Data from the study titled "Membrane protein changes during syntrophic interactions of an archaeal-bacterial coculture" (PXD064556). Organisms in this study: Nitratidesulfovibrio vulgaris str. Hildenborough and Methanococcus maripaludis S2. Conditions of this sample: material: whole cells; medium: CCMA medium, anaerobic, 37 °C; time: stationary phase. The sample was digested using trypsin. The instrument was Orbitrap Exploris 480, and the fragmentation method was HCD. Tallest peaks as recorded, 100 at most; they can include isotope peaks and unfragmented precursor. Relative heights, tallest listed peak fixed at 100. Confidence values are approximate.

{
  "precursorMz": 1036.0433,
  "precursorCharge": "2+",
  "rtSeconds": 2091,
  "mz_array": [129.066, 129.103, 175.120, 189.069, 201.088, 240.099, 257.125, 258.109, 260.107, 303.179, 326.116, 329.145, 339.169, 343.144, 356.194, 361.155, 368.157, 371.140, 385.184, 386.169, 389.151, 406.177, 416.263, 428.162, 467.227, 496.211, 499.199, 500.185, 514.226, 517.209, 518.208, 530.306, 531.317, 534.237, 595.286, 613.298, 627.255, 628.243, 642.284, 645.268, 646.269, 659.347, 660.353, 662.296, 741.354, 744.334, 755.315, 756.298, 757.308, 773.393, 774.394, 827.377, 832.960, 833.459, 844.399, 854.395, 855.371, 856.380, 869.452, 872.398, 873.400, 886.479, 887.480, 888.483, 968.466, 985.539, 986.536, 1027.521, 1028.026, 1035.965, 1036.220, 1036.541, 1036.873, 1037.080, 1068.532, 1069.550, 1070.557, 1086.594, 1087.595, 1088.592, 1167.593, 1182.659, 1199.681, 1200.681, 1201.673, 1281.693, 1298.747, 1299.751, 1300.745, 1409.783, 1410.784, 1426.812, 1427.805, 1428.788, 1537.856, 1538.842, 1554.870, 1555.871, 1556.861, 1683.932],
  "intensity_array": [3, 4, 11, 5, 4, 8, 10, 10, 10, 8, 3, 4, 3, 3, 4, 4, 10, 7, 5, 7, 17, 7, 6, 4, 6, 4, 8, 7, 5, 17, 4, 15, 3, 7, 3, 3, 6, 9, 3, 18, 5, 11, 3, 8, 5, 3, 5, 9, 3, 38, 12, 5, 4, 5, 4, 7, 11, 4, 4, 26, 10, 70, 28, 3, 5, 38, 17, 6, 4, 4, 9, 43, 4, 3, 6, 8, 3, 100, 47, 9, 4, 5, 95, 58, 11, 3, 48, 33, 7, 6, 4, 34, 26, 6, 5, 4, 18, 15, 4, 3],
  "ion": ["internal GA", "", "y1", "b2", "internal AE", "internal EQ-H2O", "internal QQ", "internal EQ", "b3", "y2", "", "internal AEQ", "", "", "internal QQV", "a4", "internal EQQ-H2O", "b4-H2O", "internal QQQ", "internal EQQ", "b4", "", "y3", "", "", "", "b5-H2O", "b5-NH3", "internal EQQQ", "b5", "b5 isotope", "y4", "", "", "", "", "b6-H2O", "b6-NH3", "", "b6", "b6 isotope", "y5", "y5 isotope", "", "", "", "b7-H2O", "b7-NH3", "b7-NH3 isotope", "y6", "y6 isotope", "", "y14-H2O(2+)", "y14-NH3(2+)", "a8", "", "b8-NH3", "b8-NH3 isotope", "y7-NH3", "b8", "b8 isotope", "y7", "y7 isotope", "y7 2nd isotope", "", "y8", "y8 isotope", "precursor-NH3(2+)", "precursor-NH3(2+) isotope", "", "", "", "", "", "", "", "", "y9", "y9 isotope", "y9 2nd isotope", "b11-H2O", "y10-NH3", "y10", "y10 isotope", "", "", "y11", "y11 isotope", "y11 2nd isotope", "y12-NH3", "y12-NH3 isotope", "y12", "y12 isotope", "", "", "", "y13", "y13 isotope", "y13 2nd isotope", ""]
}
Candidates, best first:
  MGAEQQQVITVLNENLQR	very strong, 99%
Monoisotopic mass: 2070.0528 Da
Matched intensity: 84%
Bond coverage: 16 of 17
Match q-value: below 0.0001
Source protein: Lipoprotein, putative (DVU_1537, Q72BU7)
Residues: 92-109
Protein's organism: Nitratidesulfovibrio vulgaris
Neutral mass: 2070.072 Da
Order taken from the database: M1-G2